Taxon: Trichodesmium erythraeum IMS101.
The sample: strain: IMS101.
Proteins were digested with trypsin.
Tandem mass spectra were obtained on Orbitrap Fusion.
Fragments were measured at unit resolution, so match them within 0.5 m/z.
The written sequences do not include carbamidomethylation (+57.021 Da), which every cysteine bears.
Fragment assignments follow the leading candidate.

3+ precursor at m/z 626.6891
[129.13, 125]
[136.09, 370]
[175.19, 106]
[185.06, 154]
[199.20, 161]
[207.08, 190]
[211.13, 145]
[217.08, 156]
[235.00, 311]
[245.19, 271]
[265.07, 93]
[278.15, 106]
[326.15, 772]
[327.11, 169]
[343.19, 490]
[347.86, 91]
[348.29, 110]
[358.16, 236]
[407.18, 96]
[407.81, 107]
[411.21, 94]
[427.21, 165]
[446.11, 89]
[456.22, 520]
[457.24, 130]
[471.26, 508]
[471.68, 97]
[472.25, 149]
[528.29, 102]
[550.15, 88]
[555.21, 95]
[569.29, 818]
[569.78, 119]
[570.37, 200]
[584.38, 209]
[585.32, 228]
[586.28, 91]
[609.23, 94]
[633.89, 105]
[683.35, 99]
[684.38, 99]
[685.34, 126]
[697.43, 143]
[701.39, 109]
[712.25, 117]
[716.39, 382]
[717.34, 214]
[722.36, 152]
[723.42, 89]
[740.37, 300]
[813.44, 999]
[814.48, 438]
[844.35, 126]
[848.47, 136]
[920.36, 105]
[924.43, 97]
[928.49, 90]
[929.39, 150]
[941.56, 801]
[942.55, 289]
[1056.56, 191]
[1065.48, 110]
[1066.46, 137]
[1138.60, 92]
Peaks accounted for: y_1 at 175.19, y_3 at 343.19, y_4 at 456.22, y_5 at 569.29, y_6 at 716.39, y_7 at 813.44, y_7²⁺ at 407.18, y_8 at 928.49, y_10 at 1138.60, y_10²⁺ at 569.78, b_6 at 740.37, b_9 at 1065.48, y_3-NH3 at 326.15, b_6-H2O at 722.36, imm. Y at 136.09, y_4 iso1 at 457.24, y_6 iso1 at 717.34, b_6-H2O iso1 at 723.42, y_7 iso1 at 814.48
Peptide: KYAIYTPLDPFLIPAR
P(correct): 0.95
Modified residues: none
Calculated monoisotopic mass: 1877.0451 Da
Error: +0.2 ppm
Explained intensity: 46%
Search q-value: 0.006
Source protein: DUF3727 domain-containing protein (Tery_4377, Q10WK6)
Protein's organism: Trichodesmium erythraeum
Order not shown by the fragments: K1-T6, P7-L8, P14-A15